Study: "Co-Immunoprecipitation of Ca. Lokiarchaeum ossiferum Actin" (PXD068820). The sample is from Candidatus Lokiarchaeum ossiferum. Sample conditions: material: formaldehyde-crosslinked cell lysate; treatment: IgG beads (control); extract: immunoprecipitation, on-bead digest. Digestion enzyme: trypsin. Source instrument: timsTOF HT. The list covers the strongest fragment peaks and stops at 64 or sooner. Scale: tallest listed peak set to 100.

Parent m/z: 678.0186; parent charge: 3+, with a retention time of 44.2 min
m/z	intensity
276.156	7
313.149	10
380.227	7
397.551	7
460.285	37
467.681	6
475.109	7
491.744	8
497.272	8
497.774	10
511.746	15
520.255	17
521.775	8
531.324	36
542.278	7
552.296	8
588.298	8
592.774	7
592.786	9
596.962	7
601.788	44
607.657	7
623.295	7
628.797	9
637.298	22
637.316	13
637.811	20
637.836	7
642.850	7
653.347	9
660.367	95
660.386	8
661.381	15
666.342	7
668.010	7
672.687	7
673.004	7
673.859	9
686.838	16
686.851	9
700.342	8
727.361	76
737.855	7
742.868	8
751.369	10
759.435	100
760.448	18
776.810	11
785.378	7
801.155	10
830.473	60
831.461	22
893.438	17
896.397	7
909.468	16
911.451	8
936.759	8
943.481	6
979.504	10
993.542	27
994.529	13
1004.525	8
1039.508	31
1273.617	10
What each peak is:
PSQ internal	313.149
y(7)++	380.227
y(4)	460.285
y(9)++	497.272
y(9)++ isotope	497.774
b(10)-NH3++	511.746
b(10)++	520.255
y(5)	531.324
y(10)-H2O++	552.296
b(11)-H2O++	592.786
b(11)++	601.788
b(12)-NH3++	628.797
b(12)++	637.298
y(12)++	653.347
y(6)	660.367
b(13)++	686.838
b(7)	727.361
y(14)-NH3++	737.855
b(14)++	751.369
y(7)	759.435
y(8)	830.473
b(9)-H2O	893.438
b(9)	911.451
y(18)-H2O++	943.481
y(9)	993.542
b(10)	1039.508
b(12)	1273.617
Best match: KPSDLGEPSQYAVEALATR, 90%
Mods: none; Formula: C88H142N24O31; Monoisotopic mass: 2031.0273 Da; Backbone bonds with an ion: 8 of 18; Source protein: Iron-sulfur flavoprotein (NEF87_004635, A0ABY6HY48); Residues: 189-207; Protein's organism: Candidatus Lokiarchaeum; Neutral mass: 2031.034 Da; Residues the ladder does not order: K1-E7, P8-S9, L16-R19